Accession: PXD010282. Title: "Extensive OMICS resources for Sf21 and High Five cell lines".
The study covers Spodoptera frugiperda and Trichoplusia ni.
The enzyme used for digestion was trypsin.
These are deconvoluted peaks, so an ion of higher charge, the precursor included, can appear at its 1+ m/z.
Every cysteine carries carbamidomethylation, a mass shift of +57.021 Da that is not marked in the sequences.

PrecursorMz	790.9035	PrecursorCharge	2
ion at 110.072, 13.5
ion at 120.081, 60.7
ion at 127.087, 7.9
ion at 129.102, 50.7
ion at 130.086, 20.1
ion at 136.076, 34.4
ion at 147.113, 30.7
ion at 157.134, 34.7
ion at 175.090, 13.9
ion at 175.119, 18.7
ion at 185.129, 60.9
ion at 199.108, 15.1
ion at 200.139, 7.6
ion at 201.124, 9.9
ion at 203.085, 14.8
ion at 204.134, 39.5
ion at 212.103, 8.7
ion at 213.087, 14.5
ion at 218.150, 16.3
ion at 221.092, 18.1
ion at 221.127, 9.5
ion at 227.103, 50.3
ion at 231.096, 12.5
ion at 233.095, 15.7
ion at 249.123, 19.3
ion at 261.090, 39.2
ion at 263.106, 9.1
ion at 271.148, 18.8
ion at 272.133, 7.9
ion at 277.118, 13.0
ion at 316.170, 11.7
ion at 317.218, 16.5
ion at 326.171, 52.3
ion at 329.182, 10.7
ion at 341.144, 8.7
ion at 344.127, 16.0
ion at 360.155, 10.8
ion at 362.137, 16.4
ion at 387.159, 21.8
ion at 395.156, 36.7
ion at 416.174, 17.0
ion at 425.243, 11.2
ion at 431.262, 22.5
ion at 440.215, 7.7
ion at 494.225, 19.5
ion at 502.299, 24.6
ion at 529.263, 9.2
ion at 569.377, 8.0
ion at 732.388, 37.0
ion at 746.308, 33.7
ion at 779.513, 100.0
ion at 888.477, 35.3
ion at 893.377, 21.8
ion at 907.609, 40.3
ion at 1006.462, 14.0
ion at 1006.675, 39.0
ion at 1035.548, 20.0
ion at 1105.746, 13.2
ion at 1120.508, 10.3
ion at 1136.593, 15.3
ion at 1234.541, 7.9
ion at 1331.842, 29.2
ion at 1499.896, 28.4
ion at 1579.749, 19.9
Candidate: LAMETFGVTEANIGK, 0.99
Elemental formula: C69H113N17O23S
Calculated monoisotopic mass: 1579.7916 Da
Intensity explained: 35%
Bond coverage: 11 of 14
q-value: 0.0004
Protein match: Eukaryotic translation initiation factor 3 subunit J (LOC118266181, A0A9R0EV97)
Neutral mass: 1579.792 Da
Order taken from the database: L1-A2, G7-V8, T9-E10
Peak identities:
  120.081 immonium F
  129.102 y1-H2O
  130.086 y1-NH3
  147.113 y1
  157.134 a2
  185.129 b2
  204.134 y2
  316.170 b3
  317.218 y3
  344.127 internal MET-H2O
  362.137 internal MET
  431.262 y4
  502.299 y5
  732.388 y7
  888.477 y9
  1035.548 y10
  1136.593 y11